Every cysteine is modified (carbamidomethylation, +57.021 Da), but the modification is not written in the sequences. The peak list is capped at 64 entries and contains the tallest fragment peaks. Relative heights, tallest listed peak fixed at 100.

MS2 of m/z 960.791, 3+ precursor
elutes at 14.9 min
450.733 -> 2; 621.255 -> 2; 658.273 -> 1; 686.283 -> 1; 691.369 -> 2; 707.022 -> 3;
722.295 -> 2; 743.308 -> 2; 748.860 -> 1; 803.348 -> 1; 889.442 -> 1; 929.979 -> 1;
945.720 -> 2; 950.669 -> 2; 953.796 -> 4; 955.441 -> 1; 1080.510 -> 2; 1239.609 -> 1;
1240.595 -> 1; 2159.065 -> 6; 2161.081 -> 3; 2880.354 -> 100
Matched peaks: 2159.065 = y18; 1239.609 = y21++ +SMT; 621.255 = b6; 722.295 = b7 +T; 2880.354 = precursor
Match: VDTSSMTPPANFHDDYANRPEFLKK (low)
Precursor neutral mass: 2879.351 Da

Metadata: Derived from Akkermansia muciniphila ATCC BAA-835. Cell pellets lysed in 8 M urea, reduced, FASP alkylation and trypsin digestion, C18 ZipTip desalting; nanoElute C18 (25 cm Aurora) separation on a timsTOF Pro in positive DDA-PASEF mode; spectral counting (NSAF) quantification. Recorded for this sample: strain: ATCC BAA-835; treatment: monoculture; medium: BHI base medium; material: cell pellet; time: 24 h. The protease used was trypsin. Acquired on timsTOF Pro.